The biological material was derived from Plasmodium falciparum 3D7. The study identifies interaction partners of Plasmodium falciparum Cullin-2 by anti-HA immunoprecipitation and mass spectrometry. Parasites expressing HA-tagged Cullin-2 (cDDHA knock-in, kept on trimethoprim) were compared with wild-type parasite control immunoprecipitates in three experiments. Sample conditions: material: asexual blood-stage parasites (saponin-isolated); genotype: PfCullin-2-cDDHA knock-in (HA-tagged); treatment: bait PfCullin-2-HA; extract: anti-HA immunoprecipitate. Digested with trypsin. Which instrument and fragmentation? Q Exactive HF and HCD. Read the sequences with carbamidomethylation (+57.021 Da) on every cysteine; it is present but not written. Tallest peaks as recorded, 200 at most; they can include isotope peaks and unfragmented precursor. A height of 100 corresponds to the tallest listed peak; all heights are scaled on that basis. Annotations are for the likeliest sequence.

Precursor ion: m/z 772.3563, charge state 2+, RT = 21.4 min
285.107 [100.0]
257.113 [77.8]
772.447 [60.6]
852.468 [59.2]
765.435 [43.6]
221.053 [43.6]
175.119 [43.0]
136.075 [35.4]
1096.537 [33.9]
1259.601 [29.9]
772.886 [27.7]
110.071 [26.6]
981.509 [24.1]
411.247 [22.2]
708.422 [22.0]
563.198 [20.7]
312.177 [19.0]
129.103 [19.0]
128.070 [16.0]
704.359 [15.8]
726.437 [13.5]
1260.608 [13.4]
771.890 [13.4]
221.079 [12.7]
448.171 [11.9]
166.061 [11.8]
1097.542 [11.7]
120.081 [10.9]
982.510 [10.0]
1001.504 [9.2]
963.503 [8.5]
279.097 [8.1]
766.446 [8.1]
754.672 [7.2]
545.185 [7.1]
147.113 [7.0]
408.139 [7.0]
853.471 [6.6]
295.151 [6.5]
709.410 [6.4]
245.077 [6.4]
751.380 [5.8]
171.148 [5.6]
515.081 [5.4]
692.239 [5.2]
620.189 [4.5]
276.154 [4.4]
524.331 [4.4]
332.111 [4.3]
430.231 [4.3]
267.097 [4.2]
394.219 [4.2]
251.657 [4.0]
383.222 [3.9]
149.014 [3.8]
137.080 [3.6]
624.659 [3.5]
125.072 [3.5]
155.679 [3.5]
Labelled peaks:
175.12	y1
312.18	y2
411.25	y3
524.33	y4
765.44	y7
383.22	y7++
852.47	y8
981.51	y9
1096.54	y10
1259.60	y11
285.11	b2
448.17	b3
563.20	b4
692.24	b5
295.15	y2-NH3
394.22	y3-NH3
963.50	y9-H2O
267.10	b2-H2O
545.19	b4-H2O
128.07	a1
257.11	a2
245.08	internal-DE
279.10	internal-YD
332.11	internal-DES
408.14	internal-EYD
110.07	Imm-H
136.08	Imm-Y
137.08	Imm-Y isotope
853.47	y8 isotope
982.51	y9 isotope
1097.54	y10 isotope
1260.61	y11 isotope
Suggested sequence: (+26.02)-EEYDESGPSIVHR [fairly confident]
Modified residues: an acetaldehyde adduct on the N-terminus; Monoisotopic mass: 1542.6951 Da; Mass error: +1.9 ppm; Share of listed intensity explained: 67%; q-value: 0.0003; From protein: Actin-1 (ACT1, Q8I4X0); Position in protein: 361-373; Organism: Plasmodium falciparum